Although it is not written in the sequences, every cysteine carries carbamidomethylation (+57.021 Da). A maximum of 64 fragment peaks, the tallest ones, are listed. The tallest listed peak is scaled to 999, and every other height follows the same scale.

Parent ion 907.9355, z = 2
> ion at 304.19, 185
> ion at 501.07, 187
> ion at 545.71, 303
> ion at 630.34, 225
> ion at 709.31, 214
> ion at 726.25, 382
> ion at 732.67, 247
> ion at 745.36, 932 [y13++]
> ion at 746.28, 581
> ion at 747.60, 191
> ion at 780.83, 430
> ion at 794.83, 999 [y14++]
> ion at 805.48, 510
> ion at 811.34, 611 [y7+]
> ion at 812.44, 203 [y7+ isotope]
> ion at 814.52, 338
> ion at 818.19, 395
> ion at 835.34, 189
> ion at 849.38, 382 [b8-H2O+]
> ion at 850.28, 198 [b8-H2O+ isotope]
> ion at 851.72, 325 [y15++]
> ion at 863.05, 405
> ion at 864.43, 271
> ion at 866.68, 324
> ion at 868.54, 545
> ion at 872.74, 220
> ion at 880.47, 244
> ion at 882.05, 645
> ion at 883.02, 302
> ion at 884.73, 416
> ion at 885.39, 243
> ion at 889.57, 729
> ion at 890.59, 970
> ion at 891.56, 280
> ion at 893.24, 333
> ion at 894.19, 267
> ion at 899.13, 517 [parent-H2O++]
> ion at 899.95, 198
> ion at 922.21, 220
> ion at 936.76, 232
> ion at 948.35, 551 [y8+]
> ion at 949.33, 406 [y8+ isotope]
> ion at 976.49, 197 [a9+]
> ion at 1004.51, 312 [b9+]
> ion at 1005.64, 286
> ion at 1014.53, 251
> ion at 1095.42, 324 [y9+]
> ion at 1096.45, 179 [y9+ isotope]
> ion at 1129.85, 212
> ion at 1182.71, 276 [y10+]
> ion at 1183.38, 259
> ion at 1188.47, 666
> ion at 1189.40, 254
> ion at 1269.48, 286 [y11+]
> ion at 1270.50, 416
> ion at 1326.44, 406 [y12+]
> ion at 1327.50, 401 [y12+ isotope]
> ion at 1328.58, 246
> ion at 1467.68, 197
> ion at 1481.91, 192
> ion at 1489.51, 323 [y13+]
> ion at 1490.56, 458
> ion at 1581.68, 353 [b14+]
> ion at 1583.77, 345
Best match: ILVYGSSFHGEFEDSK [0.99]
Elemental formula: C83H119N19O27 | Calculated monoisotopic mass: 1813.8523 Da | Explained intensity: 35% | Bond coverage: 10 of 15 | Neutral mass: 1813.856 Da | Order taken from the database: G10-D14, S15-K16

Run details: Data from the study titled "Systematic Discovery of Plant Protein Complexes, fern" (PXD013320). Sample: Ceratopteris richardii. The sample: run type: fraction series; material: frond extract; extract: native extract, size exclusion chromatography. The proteins underwent trypsin digestion. MS/MS acquired on Orbitrap Fusion. Fragment masses are of low resolution, good to about 0.5 m/z.